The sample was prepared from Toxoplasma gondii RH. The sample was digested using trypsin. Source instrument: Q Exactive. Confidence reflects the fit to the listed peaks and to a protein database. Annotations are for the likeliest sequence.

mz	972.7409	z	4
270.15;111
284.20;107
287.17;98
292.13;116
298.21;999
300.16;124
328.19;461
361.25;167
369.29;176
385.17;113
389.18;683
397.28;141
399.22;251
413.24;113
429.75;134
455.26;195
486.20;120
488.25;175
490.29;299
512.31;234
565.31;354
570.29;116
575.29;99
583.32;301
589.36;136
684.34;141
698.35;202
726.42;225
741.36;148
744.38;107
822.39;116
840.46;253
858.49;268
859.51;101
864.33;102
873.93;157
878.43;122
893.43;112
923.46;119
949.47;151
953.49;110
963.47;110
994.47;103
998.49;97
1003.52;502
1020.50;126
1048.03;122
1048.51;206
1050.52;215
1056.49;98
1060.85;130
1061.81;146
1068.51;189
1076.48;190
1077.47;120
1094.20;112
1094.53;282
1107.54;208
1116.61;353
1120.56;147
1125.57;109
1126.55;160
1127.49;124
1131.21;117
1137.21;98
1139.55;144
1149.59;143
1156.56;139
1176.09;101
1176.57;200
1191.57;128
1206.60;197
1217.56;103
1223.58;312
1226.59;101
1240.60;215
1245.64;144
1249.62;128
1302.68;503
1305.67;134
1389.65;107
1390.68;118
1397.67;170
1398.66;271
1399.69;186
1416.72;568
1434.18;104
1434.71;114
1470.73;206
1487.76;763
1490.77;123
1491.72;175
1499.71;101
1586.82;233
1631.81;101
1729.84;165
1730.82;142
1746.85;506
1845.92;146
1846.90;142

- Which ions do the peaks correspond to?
  PAT internal 270.15
AIV internal 284.20
TGK internal 287.17
b3 298.21
GEI internal 300.16
IVD internal 328.19
y3 361.25
a4 369.29
DPAT internal 385.17
b4 397.28
AIVD internal 399.22
PATGK internal 455.26
PLC[+57.0215]D internal 486.20
y4 490.29
b5 512.31
PATGKQ internal 583.32
y5 589.36
y6 726.42
y13++ 744.38
y7 840.46
y15++ 873.93
y16++ 923.46
y8 1003.52
y9 1116.61
b33+++ 1176.57
y10 1245.64
y11 1302.68
y25++ 1397.67
y12-NH3 1399.69
y12 1416.72
b28-NH3++ 1434.71
y13-NH3 1470.73
y13 1487.76
y14 1586.82
y15-NH3 1729.84
y15 1746.85
y16 1845.92

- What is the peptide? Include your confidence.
  LAIVDPATGKQPLC[+57.0215]DASGTFVC[+57.0215]VANGEIYNHVELTK (99%)

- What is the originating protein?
  asparagine synthase (glutamine-hydrolyzing) (TGVEG_253430, B9PWN3), residues 74 to 109; it is shared, with other genes numbering 1.

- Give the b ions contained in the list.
  b3, b4, b5 and b33.